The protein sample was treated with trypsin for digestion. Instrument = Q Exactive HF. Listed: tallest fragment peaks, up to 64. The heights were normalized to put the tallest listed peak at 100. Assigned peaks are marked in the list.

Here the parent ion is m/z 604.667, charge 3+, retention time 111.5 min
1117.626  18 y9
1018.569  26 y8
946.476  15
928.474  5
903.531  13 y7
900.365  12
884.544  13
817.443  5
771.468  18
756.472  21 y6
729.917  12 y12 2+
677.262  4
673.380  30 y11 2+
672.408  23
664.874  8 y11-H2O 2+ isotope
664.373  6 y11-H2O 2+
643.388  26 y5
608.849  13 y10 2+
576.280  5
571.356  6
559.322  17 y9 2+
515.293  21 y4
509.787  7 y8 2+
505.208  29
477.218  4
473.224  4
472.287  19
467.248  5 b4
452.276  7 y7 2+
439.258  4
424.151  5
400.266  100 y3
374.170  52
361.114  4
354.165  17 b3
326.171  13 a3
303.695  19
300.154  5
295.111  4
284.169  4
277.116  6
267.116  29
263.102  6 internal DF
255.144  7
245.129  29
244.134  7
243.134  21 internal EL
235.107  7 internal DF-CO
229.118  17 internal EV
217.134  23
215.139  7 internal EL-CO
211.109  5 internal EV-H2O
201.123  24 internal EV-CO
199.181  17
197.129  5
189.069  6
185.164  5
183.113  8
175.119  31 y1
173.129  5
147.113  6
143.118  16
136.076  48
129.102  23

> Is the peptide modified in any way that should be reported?
Yes, the following: cyclisation to pyroglutamate on the N-terminus.

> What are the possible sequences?
[-17.0265]-QELIEVVDFLKDPKR
Reliability: almost certain
Could also be: none found